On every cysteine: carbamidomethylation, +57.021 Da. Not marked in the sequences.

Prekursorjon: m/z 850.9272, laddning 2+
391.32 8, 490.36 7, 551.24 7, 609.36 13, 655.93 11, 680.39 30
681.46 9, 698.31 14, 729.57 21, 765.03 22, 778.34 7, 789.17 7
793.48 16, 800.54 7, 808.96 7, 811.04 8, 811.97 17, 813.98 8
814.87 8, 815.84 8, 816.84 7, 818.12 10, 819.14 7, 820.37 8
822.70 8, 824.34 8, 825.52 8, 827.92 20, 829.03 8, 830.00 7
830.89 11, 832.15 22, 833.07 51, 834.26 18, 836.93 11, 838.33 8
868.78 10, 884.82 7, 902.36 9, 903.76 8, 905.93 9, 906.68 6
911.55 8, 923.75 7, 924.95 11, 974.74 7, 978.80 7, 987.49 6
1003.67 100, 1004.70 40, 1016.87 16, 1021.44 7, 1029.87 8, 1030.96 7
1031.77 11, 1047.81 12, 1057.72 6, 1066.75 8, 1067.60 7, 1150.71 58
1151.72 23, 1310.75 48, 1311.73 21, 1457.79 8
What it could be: {"TAAFCFPIIASMLMK": "99%"}
Calculated monoisotopic mass: 1699.8500 Da
Error: -6.0 ppm
Matched intensity: 51%
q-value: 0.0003
Source protein: RNA helicase (CHLRE_10g427700v5, A0A2K3D9L7)
Position in protein: 212-226
Taxon: Chlamydomonas reinhardtii
Precursor neutral mass: 1699.840 Da
Matched peaks: 391.32: y(3) or b(4), 551.24: b(5), 609.36: y(5), 655.93: y(11)++, 680.39: y(6), 681.46: y(6) isotope, 698.31: b(6), 729.57: y(12)++, 765.03: y(13)++, 778.34: b(7)-NH3, 793.48: y(7), 800.54: y(14)++, 1003.67: y(9), 1004.70: y(9) isotope, 1021.44: b(9), 1150.71: y(10), 1151.72: y(10) isotope, 1310.75: y(11), 1311.73: y(11) isotope, 1457.79: y(12)

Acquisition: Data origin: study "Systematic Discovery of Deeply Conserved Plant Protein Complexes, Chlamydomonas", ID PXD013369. Species of origin: Chlamydomonas reinhardtii. Experimental condition: run type: fraction series; strain: UTEX 2337 (cell wall-less); material: whole cells; extract: nuclear extract (CelLytic PN kit); method: size exclusion fractionation (BioSep-SEC-s4000), Orbitrap Fusion; fraction: 34. Digestion protease: trypsin. Fragment tolerance: 0.5 m/z.